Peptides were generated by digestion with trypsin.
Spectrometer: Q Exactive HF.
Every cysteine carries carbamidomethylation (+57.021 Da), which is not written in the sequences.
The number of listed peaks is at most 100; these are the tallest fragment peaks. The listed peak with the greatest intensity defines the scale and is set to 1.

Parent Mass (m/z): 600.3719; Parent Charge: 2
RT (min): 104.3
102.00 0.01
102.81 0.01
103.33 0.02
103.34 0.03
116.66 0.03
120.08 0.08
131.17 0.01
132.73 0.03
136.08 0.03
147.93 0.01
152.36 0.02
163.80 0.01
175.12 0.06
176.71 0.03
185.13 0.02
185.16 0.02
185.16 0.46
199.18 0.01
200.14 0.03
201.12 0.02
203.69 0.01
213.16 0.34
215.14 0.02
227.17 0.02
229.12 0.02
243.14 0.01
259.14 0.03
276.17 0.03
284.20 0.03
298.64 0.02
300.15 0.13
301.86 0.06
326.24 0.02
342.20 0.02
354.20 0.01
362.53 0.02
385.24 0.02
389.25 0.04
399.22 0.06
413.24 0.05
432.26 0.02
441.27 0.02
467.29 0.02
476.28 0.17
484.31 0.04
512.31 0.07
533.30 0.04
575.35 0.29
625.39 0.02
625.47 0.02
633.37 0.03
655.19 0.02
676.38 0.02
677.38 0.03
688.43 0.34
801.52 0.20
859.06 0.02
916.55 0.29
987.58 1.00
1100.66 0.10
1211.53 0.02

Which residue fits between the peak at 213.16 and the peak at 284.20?
Measured gap 71.04 versus residue mass 71.04: a match to alanine (A).

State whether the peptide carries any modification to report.
No, none to report.

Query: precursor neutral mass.
Subtract 1.00728 from the m/z and multiply the result by 2: 1198.729 Da.

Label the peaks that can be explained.
mz,ion
175.12,y1+
575.35,y5+
688.43,y6+
801.52,y7+
916.55,y8+
987.58,y9+
1100.66,y10+
213.16,b2+
284.20,b3+
399.22,b4+
512.31,b5+
625.39,b6+
185.16,a2+
484.31,a5+
185.13,internal-LA
199.18,internal-LL-CO
201.12,internal-IS
227.17,internal-LL
229.12,internal-DL
300.15,internal-LAD
342.20,internal-DLL
413.24,internal-LADL

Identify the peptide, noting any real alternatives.
VLADLLISLSR
Conf.: 99%
Other contenders: -

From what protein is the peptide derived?
CUB and sushi domain-containing protein 3 (Csmd3, A0A2B4RTT9), residues 513 to 523.

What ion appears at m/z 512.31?
That peak, m/z 512.31, is b5+: the first 5 residues (VLADL), charge 1+.